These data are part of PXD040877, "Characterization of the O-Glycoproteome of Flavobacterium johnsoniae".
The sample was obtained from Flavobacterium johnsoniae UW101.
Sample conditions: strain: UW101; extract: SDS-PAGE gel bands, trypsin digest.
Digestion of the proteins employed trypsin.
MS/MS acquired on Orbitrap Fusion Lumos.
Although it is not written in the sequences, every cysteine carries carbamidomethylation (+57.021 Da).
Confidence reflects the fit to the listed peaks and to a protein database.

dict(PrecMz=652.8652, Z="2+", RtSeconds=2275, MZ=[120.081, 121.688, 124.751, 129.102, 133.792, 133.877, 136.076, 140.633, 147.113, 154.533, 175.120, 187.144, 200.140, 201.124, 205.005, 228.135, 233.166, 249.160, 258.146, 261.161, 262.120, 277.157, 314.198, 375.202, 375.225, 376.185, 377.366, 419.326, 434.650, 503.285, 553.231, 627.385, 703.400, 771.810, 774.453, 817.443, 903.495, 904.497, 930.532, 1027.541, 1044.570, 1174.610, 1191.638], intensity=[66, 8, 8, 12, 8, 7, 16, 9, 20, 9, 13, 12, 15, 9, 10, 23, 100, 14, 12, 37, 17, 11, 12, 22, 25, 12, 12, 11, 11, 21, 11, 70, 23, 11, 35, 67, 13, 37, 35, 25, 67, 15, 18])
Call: LFNLNSLQVEK
ID confidence: high
Modified residues: none; Elemental formula: C59H97N15O18; Theoretical neutral mass: 1303.7136 Da; Precursor error: +1.7 ppm; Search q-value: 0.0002; Protein's organism: Flavobacterium johnsoniae; Neutral mass: 1303.716 Da
Fragment ions: 120.081 imm F, 129.102 y1-H2O, 147.113 y1, 200.140 internal-NL-CO, 201.124 internal-SL, 228.135 internal-NL, 233.166 a2, 258.146 y2-H2O, 261.161 b2, 262.120 internal-FN, 375.202 b3, 375.225 y3, 503.285 y4, 703.400 y6, 817.443 y7, 930.532 y8, 1027.541 y9-NH3, 1044.570 y9, 1174.610 y10-NH3, 1191.638 y10